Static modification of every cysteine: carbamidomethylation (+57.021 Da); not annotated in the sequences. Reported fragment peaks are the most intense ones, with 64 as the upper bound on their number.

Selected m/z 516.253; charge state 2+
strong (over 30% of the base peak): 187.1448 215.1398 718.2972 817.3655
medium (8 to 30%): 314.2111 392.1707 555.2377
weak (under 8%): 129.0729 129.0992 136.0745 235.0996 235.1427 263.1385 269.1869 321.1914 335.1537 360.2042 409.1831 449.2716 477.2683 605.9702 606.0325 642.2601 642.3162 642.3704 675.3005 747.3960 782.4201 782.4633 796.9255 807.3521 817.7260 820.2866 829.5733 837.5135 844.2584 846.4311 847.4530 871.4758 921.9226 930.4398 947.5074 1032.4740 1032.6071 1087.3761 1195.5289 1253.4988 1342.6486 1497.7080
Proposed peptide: TLVYYGCR (confidence 99%)
Bonds covered: 6 of 7
Neutral mass: 1030.491 Da
Stretches of unproven order: C7-R8
Matched peaks: 335.15 -> y(2) | 392.17 -> y(3) | 555.24 -> y(4) | 718.30 -> y(5) | 817.37 -> y(6) | 409.18 -> y(6) 2+ | 930.44 -> y(7) | 215.14 -> b(2) | 314.21 -> b(3) | 477.27 -> b(4) | 187.14 -> a(2) | 235.14 -> int VY-CO | 263.14 -> int VY | 136.07 -> imm. Y

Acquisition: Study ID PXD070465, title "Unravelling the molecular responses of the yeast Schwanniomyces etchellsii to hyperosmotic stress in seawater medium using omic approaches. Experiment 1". Experimental condition: organism: Schwanniomyces etchellsii; strain: CECT 11406; material: yeast cells. The peptides come from proteins digested with trypsin. The instrument used was TripleTOF 6600+.